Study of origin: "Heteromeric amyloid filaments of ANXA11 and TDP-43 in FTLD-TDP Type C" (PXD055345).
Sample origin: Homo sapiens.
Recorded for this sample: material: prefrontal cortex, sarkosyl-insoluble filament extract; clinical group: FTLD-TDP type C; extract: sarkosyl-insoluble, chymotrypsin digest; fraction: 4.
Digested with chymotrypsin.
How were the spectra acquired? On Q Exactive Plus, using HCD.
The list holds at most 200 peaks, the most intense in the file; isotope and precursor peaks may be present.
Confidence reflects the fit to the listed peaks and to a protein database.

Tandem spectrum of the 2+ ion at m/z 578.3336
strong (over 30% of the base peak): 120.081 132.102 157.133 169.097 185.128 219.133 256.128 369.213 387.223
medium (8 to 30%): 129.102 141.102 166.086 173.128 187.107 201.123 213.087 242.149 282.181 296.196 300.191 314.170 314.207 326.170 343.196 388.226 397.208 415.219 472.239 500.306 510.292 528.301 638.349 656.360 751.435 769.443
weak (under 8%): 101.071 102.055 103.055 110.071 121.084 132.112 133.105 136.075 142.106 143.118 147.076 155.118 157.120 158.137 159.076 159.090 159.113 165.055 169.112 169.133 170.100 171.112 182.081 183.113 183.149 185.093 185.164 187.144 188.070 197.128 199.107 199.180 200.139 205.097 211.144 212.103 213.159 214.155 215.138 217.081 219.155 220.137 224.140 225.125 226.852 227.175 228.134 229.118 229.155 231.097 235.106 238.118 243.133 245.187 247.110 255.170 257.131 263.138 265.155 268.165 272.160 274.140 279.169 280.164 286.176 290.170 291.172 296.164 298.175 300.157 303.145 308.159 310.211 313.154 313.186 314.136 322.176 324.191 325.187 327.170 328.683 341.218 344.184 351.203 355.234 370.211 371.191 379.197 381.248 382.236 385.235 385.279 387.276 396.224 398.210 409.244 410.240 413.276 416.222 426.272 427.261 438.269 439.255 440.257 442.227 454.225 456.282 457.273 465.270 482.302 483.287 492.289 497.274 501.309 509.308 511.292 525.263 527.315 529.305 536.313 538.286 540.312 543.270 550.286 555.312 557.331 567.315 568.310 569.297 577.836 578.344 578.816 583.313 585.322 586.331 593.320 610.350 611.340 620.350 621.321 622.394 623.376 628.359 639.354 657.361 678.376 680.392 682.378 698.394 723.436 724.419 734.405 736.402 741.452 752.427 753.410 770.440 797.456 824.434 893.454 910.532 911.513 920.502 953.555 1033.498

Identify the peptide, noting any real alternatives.
* ALETIQIPASL | secure, 99%

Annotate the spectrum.
101.07 [imm Q]; 102.06 [imm E]; 132.10 [y1]; 133.11 [y1 13C]; 141.10 [PA-CO internal]; 142.11 [PA-CO internal 13C]; 157.13 [a2]; 158.14 [a2 13C]; 159.08 [AS internal]; 169.10 [PA internal]; 170.10 [PA internal 13C]; 183.15 [IP-CO internal]; 185.13 [b2]; 187.14 [TI-CO internal]; 197.13 [TI-H2O internal]; 201.12 [y2-H2O]; 211.14 [IP internal]; 213.09 [ET-H2O internal]; 214.16 [IQ-CO internal]; 215.14 [TI internal]; 219.13 [y2]; 220.14 [y2 13C]; 225.13 [LE-H2O internal]; 231.10 [ET internal]; 238.12 [PAS-H2O internal]; 242.15 [IQ internal]; 243.13 [LE internal]; 256.13 [PAS internal]; 257.13 [PAS internal 13C]; 272.16 [y3-H2O]; 282.18 [IPA internal]; 286.18 [a3]; 290.17 [y3]; 291.17 [y3 13C]; 314.17 [b3]; 325.19 [TIQ-H2O internal]; 326.17 [LET-H2O internal]; 327.17 [LET-H2O internal 13C]; 343.20 [TIQ internal]; 344.18 [LET internal]; 355.23 [IQI internal]; 369.21 [y4-H2O]; 387.22 [y4]; 388.23 [y4 13C]; 397.21 [b4-H2O]; 398.21 [b4-H2O 13C]; 410.24 [QIPA internal]; 415.22 [b4]; 416.22 [b4 13C]; 456.28 [TIQI internal]; 472.24 [ETIQ internal]; 500.31 [y5]; 501.31 [y5 13C]; 510.29 [b5-H2O]; 511.29 [b5-H2O 13C]; 528.30 [b5]; 529.31 [b5 13C]; 610.35 [y6-H2O]; 611.34 [y6-NH3]; 628.36 [y6]; 638.35 [b6-H2O]; 639.35 [b6-H2O 13C]; 656.36 [b6]; 657.36 [b6 13C]; 723.44 [y7-H2O]; 724.42 [y7-NH3]; 741.45 [y7]; 751.44 [b7-H2O]; 769.44 [b7]; 770.44 [b7 13C]; 920.50 [b9-NH3]

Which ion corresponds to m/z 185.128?
The peak at m/z 185.128 is the ion b2, which here means the first 2 residues (AL), charge 1+.

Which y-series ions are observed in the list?
y1, y2, y3, y4, y5, y6 and y7.

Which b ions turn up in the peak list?
b2, b3, b4, b5, b6 and b7.